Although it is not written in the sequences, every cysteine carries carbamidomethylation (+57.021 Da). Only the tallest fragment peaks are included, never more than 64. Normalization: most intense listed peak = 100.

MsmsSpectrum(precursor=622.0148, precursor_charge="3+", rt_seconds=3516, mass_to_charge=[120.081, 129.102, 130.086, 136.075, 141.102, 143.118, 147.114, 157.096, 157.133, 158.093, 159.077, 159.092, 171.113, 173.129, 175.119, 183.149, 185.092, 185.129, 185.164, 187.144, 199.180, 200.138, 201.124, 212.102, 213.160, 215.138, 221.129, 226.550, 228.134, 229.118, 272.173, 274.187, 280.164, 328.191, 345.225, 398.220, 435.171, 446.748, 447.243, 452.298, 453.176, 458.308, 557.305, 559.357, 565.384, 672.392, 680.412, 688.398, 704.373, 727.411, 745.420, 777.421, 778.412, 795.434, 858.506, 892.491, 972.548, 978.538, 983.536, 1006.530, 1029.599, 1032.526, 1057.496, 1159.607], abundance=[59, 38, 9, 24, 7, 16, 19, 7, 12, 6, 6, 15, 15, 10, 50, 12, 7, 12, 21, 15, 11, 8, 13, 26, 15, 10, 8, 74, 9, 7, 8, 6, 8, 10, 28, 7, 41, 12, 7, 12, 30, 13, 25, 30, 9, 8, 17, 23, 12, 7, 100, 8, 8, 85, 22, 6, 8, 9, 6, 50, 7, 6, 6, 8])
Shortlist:
1. RPVVIDDPNLGETIAVR (99%)
Modifications: none
Chemical formula: C81H138N24O26
Mass error: +0.6 ppm
Backbone bonds with an ion: 13 of 16
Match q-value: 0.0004
Observed mass: 1863.023 Da
Order not fixed by the main ion series: R1-V4
Fragment annotation: 143.12 LG-28 internal, 157.13 IA-28 internal, 158.09 y1-17, 171.11 LG internal, 175.12 y1, 185.13 IA internal, 185.16 VI-28 internal, 187.14 TI-28 internal, 200.14 NL-28 internal, 201.12 ID-28 internal, 212.10 PN internal, 213.16 VI internal, 215.14 TI internal, 228.13 NL internal, 229.12 ID internal, 274.19 y2, 345.23 y3, 398.22 b7^2+, 446.75 b8^2+, 452.30 b4, 458.31 y4, 559.36 y5, 565.38 b5, 680.41 b6, 688.40 y6, 727.41 y7-18, 745.42 y7, 777.42 b7-18, 778.41 b7-17, 795.43 b7, 858.51 y8, 892.49 b8, 972.55 y9, 978.54 a9, 1006.53 b9, 1159.61 b11-17

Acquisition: Experimental condition: material: tomb wall material. The proteins were cleaved with trypsin. The instrument used was Orbitrap Exploris 480.